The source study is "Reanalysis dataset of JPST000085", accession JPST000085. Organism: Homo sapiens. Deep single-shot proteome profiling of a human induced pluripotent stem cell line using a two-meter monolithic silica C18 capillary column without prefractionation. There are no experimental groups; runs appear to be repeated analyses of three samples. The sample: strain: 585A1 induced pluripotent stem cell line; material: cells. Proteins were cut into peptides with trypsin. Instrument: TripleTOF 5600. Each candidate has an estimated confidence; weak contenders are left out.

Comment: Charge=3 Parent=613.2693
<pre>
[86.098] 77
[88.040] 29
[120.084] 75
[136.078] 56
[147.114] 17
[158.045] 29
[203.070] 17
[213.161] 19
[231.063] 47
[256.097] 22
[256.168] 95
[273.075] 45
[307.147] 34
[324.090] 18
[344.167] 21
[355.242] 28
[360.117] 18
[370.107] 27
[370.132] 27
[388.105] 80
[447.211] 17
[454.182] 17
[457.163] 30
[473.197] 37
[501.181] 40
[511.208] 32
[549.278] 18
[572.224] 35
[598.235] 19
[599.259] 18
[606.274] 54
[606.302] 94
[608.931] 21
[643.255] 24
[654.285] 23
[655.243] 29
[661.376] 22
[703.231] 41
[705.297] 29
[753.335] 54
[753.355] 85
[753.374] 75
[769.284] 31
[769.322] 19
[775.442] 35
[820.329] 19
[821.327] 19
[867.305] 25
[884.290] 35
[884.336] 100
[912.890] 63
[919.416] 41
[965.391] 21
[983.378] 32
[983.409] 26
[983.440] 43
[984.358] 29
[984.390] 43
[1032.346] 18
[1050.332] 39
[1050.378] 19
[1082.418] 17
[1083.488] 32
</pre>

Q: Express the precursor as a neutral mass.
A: Computed: 1836.786 Da. Method: (m/z − 1.00728) × 3.

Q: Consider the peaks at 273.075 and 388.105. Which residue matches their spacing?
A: With a residue mass of 115.027, aspartate (D) matches the gap of 115.030.

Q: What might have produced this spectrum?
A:
1. [Acetyl]-DDDIAALVVDNGSGM[Oxidation]C[Carbamidomethyl]K (0.99)

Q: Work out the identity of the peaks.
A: imm(L/I) at 86.098 | imm(D) at 88.040 | y1 at 147.114 | b1 at 158.045 | IAA internal at 256.168 | b2 at 273.075 | y2 at 307.147 | b3 at 388.105 | y3 at 454.182 | b4 at 501.181 | y4 at 511.208 | b5 at 572.224 | y5 at 598.235 | b6 at 643.255 | y6 at 655.243 | y7-CH4SO at 705.297 | y7 at 769.284 | y8-CH4SO at 820.329 | y8-CH4SO M+1 at 821.327 | y8-NH3 at 867.305 | y8 at 884.336 | y9-H2O at 965.391 | y9 at 983.378

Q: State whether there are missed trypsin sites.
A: None present.